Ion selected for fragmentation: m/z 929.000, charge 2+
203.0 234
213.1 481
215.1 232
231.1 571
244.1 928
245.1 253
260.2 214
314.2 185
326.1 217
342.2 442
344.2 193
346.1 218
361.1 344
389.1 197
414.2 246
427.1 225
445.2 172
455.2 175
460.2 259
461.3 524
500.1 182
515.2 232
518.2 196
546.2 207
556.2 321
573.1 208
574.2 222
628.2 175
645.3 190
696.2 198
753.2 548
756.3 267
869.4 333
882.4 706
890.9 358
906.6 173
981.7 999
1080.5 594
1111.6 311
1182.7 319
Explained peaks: 244.1 [y2], 414.2 [y4], 515.2 [y5], 628.2 [y6], 756.3 [y7], 869.4 [y8], 1111.6 [y10], 1182.7 [y11], 231.1 [b2], 346.1 [b3], 461.3 [b4], 574.2 [b5], 213.1 [b2-H2O], 556.2 [b5-H2O], 203.0 [a2], 546.2 [a5]
Hits:
  TEDDLTAEILQLTGIPK [50%]
  TEDDITAEILQLTGIPK [50%]
The I/L forms fit the peaks equally well.

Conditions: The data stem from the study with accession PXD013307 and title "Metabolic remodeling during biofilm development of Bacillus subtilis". The sample under study is from Bacillus subtilis subsp. subtilis NCIB 3610 = ATCC 6051 = DSM 10. Experimental condition: strain: NCIB 3610; material: pellicle biofilm cells; time: 28 h. Digestion was done with trypsin. The method of fragmentation was HCD. Expect fragment mass errors of up to 0.5 m/z.